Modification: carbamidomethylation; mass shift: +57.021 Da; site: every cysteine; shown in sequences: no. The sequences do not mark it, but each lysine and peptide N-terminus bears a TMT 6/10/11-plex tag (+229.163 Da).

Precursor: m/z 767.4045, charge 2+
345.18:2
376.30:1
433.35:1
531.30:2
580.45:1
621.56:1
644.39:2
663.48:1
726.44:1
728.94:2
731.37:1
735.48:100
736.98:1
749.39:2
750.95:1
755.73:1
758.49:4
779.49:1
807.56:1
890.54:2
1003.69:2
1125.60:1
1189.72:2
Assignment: DGELYM(ox)FGK (high)
Modified residues: oxidation on M6 | Molecular formula: C64[13C]8H110N12[15N]2O20S | Share of listed intensity explained: 8% | Source protein: E3 ubiquitin-protein ligase MYCBP2 (MYCBP2, O75592) | Residues the ladder does not order: D1-E3, Y5-M6
Fragment matches: y1 at 376.30; y2 at 433.35; y3 at 580.45; b3 at 531.30; b4 at 644.39; p-H2O(2+) at 758.49

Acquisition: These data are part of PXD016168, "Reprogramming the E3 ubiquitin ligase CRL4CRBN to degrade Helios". Sample species: Homo sapiens. The sample: run type: fraction series; strain: Jurkat; material: cells; health: T-cell acute lymphoblastic leukemia cell line; time: 4 hours; tmt channels: vehicle (DMSO) x3, ALV1 1 µM, ALV2 1 µM; fraction: 22. The digestion used trypsin. Run on Orbitrap Fusion Lumos, fragmented with CID. Fragment tolerance: 0.5 m/z.